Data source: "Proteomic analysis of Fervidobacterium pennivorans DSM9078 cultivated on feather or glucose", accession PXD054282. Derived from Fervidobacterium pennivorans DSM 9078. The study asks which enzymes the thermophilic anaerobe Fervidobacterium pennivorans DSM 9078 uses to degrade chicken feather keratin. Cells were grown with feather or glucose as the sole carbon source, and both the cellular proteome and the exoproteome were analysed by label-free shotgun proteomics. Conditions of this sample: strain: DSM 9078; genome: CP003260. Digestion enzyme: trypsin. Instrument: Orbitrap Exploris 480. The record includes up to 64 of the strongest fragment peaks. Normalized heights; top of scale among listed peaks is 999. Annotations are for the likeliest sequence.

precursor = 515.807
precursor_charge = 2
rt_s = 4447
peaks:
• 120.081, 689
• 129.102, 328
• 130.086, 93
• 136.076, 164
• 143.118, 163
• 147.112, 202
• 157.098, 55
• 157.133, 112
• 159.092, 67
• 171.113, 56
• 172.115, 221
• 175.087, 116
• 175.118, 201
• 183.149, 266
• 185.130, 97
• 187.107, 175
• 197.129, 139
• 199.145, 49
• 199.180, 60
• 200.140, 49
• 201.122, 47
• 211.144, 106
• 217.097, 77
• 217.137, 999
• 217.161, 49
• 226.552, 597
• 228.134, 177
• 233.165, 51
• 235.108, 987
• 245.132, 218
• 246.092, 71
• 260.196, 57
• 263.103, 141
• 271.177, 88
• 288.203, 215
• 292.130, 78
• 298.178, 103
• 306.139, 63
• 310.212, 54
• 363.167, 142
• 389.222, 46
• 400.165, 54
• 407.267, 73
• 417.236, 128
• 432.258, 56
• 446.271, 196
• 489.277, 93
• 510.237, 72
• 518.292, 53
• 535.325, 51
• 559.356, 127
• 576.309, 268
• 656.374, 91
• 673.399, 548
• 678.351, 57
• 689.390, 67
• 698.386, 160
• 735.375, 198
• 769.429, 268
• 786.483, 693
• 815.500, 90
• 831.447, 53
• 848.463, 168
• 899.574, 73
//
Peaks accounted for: a2 at 217.137 | y7 at 786.483 | y6 at 673.399 | b2 at 245.132 | y2 at 288.203 | y1 at 175.118 | y4 at 446.271 | y5 at 559.356 | y6-NH3 at 656.374 | y2-NH3 at 271.177 | y8 at 899.574
Rank 1: MIINLSAIR (prob. 0.99)
Modified residues: none | Molecular formula: C45H83N13O12S | Explained intensity: 31% | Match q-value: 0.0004 | Protein's organism: Fervidobacterium pennivorans | Residues whose order the peaks leave open: S6-A7